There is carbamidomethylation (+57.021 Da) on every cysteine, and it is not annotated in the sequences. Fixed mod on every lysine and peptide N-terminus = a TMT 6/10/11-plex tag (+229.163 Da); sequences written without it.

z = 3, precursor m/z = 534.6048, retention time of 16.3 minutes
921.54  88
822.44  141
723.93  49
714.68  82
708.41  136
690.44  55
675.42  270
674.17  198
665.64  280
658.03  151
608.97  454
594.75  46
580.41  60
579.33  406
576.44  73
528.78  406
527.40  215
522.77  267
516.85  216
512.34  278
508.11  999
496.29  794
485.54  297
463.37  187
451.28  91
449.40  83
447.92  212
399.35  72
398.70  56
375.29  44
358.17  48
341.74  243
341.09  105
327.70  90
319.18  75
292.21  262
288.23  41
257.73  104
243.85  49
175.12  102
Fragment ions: 175.12: y1 | 288.23: y2 | 451.28: y3 | 579.33: y5 | 708.41: y6 | 822.44: y7 | 921.54: y8 | 358.17: b1 | 257.73: b2 2+ | 341.09: b3 2+ | 447.92: b5 2+ | 512.34: b6 2+ | 576.44: b8 2+ | 658.03: b9 2+ | 714.68: b10 2+ | 690.44: y6-H2O | 292.21: b3-H3PO4 2+ | 398.70: b5-H3PO4 2+ | 463.37: b6-H3PO4 2+ | 527.40: b8-H3PO4 2+ | 608.97: b9-H3PO4 2+ | 665.64: b10-H3PO4 2+ | 528.78: precursor-H2O 3+ | 580.41: y5 M+1
Leading candidate: QRS[Phospho]VNEGAYIR
Confidence in the match: high
Mods: phosphorylation on S3 | Molecular formula: C62[13C]4H110N20[15N]O23P | Precursor error: +0.0 ppm | Intensity explained: 52% | Bond coverage: 9 of 10 | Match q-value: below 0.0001 | From protein: Zinc finger and BTB domain-containing protein 11 (ZBTB11, O95625) | Protein's organism: Homo sapiens | Residues the ladder does not order: G7-A8

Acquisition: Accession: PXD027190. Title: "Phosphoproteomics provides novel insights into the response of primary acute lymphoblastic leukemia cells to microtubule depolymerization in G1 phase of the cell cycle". Source organism: Homo sapiens. Experimental condition: strain: ALL-5 primary acute lymphoblastic leukemia cells; material: cells (G1 phase, elutriated); health: acute lymphoblastic leukemia; medium: Iscove's Modified Dulbecco's Medium with supplements; extract: phosphopeptide enriched (TiO2 and Fe-NTA). Digestion: trypsin. The peptides were measured on Orbitrap Fusion Lumos. The fragment scans are low resolution (about ±0.5 m/z).